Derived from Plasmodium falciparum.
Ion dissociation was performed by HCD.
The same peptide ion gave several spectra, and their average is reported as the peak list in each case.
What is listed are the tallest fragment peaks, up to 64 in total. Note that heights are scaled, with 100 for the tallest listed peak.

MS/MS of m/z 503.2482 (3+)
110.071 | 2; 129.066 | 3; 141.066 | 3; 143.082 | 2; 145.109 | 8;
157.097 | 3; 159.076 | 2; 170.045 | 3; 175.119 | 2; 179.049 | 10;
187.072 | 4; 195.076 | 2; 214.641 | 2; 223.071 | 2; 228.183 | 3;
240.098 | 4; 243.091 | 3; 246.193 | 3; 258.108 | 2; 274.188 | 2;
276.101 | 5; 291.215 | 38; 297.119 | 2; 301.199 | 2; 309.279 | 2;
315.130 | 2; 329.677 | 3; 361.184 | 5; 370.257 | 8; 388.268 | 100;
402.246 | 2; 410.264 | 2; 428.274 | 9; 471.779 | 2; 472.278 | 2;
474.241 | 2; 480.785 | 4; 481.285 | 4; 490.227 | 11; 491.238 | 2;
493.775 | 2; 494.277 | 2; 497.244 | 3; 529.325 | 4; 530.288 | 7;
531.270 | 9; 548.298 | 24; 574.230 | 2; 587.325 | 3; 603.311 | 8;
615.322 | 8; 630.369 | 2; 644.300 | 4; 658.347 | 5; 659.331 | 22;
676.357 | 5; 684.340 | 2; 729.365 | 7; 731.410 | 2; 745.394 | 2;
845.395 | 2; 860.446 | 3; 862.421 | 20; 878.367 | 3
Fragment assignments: 110.071: immonium H, 145.109: tag ion, 214.641: y2++, 274.188: y1-NH3, 291.215: y1, 361.184: b2, 410.264: y2-H2O, 428.274: y2, 490.227: b3, 491.238: b3 13C, 497.244: precursor-H2O+++, 529.325: y3, 603.311: b4, 630.369: y4, 745.394: y5, 878.367: b6
Proposed peptides:
* [+144.1021]-TDEIC[+57.0215]DTTHK[+144.1021] - confident
Modifications: an iTRAQ 4-plex tag on the N-terminus, carbamidomethylation on C5 and an iTRAQ 4-plex tag on K10; Theoretical neutral mass: 1506.7228 Da; Intensity explained: 24%; Bonds covered: 8 of 9; Residues the ladder does not order: T1-D2